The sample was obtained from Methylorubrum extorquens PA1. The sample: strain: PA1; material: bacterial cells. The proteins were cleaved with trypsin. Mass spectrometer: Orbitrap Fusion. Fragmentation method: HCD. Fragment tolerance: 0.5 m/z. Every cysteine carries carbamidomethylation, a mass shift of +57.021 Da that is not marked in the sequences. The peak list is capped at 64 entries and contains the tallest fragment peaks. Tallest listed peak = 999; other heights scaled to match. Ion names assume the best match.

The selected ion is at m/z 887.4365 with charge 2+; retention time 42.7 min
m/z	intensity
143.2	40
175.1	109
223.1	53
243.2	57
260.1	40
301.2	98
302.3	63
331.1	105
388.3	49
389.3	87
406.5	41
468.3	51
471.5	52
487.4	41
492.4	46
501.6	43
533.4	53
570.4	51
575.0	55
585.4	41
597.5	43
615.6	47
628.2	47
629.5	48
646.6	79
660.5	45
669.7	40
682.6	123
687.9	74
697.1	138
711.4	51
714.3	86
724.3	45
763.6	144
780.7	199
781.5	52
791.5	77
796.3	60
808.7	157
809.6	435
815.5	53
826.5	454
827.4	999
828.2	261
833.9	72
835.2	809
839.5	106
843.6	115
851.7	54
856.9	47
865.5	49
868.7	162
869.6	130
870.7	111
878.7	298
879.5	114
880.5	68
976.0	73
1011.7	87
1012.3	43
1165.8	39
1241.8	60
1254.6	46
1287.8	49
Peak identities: 175.1 y1 +R, 331.1 y2 +R, 388.3 y3 +G, 487.4 y4 +V, 763.6 y6 +FE, 570.4 y9++ +FND, 628.2 y10++ +D, 780.7 y13++ +PAH, 1011.7 b9, 1287.8 b11 +FE, 492.4 a5
Suggested sequence: ITPAHDFNDFEVGRR
Match probability: 0.99
Elemental formula: C78H116N24O24; Calculated mass: 1772.8594 Da; Precursor mass error: -0.6 ppm; Matched intensity: 12%; Backbone bonds with an ion: 8 of 14; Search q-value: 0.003; Species: Methylorubrum extorquens; Measured neutral mass: 1772.858 Da; Order taken from the database: I1-T2, P3-H5, F7-D9, F10-E11